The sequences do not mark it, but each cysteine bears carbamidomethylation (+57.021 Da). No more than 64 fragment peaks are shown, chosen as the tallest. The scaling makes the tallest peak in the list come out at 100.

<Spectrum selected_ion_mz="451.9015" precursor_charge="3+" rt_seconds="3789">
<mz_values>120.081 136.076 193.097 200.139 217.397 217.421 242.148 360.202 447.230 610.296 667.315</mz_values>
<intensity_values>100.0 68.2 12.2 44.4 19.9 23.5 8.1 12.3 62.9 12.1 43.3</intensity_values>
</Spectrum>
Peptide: NIIAGAFGYSGQR
ID confidence: 90%
Close rivals: none
Modifications: none; Error: -0.8 ppm; Backbone bonds with an ion: 4 of 12; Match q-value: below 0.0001; From protein: NADP-dependent glyceraldehyde-3-phosphate dehydrogenase (gapN, Q59931); Protein positions: 271-283; Organism: Streptococcus mutans; Residues whose order the peaks leave open: N1-F7, G11-R13
Peaks accounted for:
120.081  imm. F
136.076  imm. Y
200.139  a(2)
242.148  IAG internal
360.202  y(3)
447.230  y(4)
610.296  y(5)
667.315  y(6)

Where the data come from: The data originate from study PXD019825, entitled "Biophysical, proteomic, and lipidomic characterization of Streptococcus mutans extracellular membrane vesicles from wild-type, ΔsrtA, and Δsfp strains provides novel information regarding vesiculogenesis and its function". Species of origin: Streptococcus mutans serotype C. Sample conditions: material: cytoplasmic membrane; medium: Terleckyj defined medium; genotype: sfp deletion. Digest: trypsin. Instrument | Q Exactive HF.